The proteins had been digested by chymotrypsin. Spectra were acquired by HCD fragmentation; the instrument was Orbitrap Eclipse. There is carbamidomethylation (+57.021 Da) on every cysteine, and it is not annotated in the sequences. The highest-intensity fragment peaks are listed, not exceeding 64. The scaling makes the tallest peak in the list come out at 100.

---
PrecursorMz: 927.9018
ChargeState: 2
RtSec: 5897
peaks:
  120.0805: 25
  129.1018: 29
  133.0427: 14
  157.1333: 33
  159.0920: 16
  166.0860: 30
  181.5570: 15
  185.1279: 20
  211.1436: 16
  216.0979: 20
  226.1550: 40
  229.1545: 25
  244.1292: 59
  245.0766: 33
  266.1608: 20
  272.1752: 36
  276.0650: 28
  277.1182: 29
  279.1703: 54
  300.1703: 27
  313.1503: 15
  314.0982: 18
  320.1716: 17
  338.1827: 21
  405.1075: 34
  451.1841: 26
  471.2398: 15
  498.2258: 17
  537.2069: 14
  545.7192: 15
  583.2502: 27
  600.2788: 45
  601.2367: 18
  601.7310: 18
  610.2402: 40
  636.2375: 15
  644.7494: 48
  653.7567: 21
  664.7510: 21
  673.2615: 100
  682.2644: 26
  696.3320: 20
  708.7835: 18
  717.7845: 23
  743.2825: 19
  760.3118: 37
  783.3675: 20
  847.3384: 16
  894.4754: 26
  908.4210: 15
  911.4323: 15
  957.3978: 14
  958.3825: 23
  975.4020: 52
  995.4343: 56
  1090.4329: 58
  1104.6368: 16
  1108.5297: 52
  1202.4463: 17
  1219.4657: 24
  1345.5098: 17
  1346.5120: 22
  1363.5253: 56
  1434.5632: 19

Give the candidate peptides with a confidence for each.
1) WLGNECSQDESGAAAIF	0.99

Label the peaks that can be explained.
m/z 166.09: y1 +F
m/z 279.17: y2 +I
m/z 300.17: b2 +WL
m/z 471.24: b4 +GN
m/z 600.28: b5 +E
m/z 760.31: b6 +C
m/z 847.34: b7 +S
m/z 975.40: b8 +Q
m/z 1090.43: b9 +D
m/z 1219.47: b10 +E
m/z 1363.53: b12 +SG
m/z 1434.56: b13 +A
m/z 583.25: b5-NH3
m/z 743.28: b6-NH3
m/z 957.40: b8-H2O
m/z 958.38: b8-NH3
m/z 1202.45: b10-NH3
m/z 1345.51: b12-H2O
m/z 1346.51: b12-NH3
m/z 272.18: a2
m/z 216.10: int. SGA
m/z 120.08: F immonium
m/z 133.04: C(cam) immonium
m/z 159.09: W immonium

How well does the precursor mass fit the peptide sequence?
m/z (calc) = 927.9018; error = 0.0 ppm.

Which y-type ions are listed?
y1 and y2.